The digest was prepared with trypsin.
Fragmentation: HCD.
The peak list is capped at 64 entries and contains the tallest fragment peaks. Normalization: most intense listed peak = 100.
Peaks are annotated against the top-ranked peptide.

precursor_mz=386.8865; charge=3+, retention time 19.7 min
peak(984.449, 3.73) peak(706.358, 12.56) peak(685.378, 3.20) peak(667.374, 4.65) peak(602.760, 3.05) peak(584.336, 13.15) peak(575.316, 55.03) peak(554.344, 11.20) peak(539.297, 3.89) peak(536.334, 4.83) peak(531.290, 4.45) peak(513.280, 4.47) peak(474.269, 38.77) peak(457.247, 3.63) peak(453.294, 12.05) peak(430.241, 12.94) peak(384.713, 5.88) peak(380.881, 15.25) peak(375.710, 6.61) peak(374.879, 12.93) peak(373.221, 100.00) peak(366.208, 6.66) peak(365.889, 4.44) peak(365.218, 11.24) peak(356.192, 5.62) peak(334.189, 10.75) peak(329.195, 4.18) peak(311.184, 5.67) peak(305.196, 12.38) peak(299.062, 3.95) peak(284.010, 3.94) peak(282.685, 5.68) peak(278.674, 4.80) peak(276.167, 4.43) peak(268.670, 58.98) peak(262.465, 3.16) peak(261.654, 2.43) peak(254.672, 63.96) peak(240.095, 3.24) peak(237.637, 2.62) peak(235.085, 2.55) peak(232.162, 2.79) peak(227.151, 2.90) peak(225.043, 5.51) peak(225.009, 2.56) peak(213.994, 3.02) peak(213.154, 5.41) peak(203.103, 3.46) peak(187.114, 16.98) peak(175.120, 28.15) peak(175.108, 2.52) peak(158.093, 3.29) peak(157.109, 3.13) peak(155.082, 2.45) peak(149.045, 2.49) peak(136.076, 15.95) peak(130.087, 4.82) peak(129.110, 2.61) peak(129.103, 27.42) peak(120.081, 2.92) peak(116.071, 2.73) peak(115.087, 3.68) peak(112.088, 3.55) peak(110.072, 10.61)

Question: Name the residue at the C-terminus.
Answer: The residue is arginine (R).

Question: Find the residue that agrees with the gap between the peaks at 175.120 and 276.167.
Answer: The separation is 101.047, consistent with threonine (T) at residue mass 101.048.

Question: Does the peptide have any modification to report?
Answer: No, none.

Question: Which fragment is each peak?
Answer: 112.088 [immonium R-17]; 157.109 [y1-18]; 158.093 [y1-17]; 175.108 [internal TT-28]; 175.120 [y1]; 187.114 [y3^2]; 203.103 [internal TT]; 227.151 [b4^2]; 237.637 [y4^2]; 276.167 [y2]; 334.189 [b6-18^2]; 356.192 [y3-17]; 373.221 [y3]; 380.881 [prec-18^3]; 384.713 [b7-18^2]; 453.294 [b4]; 457.247 [y4-17]; 474.269 [y4]; 575.316 [y5]; 584.336 [b5]; 667.374 [b6-18]; 685.378 [b6]; 706.358 [y6]

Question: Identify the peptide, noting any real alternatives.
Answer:
#1 RKPAMTTPTR (confidence 0.99)